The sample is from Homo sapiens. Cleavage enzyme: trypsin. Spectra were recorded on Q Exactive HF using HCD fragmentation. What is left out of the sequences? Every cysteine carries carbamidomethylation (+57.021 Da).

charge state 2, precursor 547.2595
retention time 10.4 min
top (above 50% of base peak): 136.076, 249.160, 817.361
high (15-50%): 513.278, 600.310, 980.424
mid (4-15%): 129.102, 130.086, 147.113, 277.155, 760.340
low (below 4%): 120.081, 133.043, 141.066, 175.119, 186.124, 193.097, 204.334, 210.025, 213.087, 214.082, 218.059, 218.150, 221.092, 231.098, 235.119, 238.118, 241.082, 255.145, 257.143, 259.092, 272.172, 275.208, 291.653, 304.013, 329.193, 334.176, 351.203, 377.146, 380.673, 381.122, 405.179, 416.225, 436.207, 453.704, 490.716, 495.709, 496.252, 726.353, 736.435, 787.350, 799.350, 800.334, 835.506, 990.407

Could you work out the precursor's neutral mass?
A neutral mass of 1092.504 Da follows from (m/z − 1.00728) × 2.

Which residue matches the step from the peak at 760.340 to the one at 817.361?
The distance between the peaks is 57.021, which fits the residue mass of glycine (G), 57.021.

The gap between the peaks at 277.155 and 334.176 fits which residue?
Gap: 57.021 | Match: glycine (G) | Residue mass: 57.021

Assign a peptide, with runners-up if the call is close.
LYGCSPSGPR
How sure: 99%

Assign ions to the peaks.
mz,ion
133.04,C(cam) immonium
136.08,Y immonium
175.12,y_1
193.10,internal YG-CO
218.06,internal GC
221.09,internal YG
249.16,a_2
255.15,y_2-NH3
257.14,y_5 2+
272.17,y_2
277.16,b_2
291.65,y_6-H2O 2+
329.19,y_3
334.18,b_3
380.67,y_7 2+
381.12,internal YGC
416.23,y_4
490.72,y_9 2+
496.25,y_5-NH3
513.28,y_5
600.31,y_6
760.34,y_7
799.35,y_8-H2O
800.33,y_8-NH3
817.36,y_8
980.42,y_9

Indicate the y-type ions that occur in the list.
y1, y2, y3, y4, y5, y6, y7, y8 and y9.

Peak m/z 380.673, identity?
Peak m/z 380.673 -> y_7 2+: the last 7 residues (CSPSGPR), charge 2+.

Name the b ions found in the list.
b2 and b3.